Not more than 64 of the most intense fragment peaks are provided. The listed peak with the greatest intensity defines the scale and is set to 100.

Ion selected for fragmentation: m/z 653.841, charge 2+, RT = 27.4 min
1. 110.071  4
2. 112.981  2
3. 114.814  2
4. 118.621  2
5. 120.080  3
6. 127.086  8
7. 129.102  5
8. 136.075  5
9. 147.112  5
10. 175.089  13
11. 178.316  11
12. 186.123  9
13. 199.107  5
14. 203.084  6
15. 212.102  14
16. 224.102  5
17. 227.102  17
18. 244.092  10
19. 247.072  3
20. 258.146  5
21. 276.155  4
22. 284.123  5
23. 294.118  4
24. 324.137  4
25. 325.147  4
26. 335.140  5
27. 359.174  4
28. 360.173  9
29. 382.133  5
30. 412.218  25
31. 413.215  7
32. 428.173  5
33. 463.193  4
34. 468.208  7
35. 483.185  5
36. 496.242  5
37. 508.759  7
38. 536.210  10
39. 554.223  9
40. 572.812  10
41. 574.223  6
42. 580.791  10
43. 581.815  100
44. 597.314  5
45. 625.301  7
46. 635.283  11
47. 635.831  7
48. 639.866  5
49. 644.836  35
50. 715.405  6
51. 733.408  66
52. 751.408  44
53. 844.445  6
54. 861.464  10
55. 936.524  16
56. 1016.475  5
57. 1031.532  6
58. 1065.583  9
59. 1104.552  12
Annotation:
| m/z | ion |
|---|---|
| 147.112 | y1 +K |
| 276.155 | y2 +E |
| 413.215 | y3 +H |
| 751.408 | y6 +PQI |
| 936.524 | y8 +GK |
| 1065.583 | y9 +E |
| 581.815 | y10^2+ +P |
| 428.173 | b5 |
| 1031.532 | b10 |
| 580.791 | b11^2+ +E |
| 129.102 | y1-H2O |
| 258.146 | y2-H2O |
| 733.408 | y6-H2O |
| 572.812 | y10-H2O^2+ |
| 224.102 | b3-H2O |
| 644.836 | parent-H2O^2+ |
| 186.123 | internal GK |
| 199.107 | internal PE-CO |
| 227.102 | internal PE |
| 284.123 | internal PEG |
| 412.218 | internal PEGK |
| 110.071 | imm H |
Best hit: GSPEGKPQIHEK (99%)
Mods: none
Calculated mass: 1305.6677 Da
Explained intensity: 63%
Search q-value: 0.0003
Observed mass: 1305.667 Da
Residues the ladder does not order: G1-S2, P7-I9

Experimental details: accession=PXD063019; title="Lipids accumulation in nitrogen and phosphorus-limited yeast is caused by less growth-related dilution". Species in the dataset: Yarrowia lipolytica and Rhodotorula toruloides. Recorded for this sample: strain: IFO0880; material: cells; method: label-free data-dependent acquisition, Orbitrap Fusion Lumos. The digesting enzyme was trypsin. These are HCD spectra.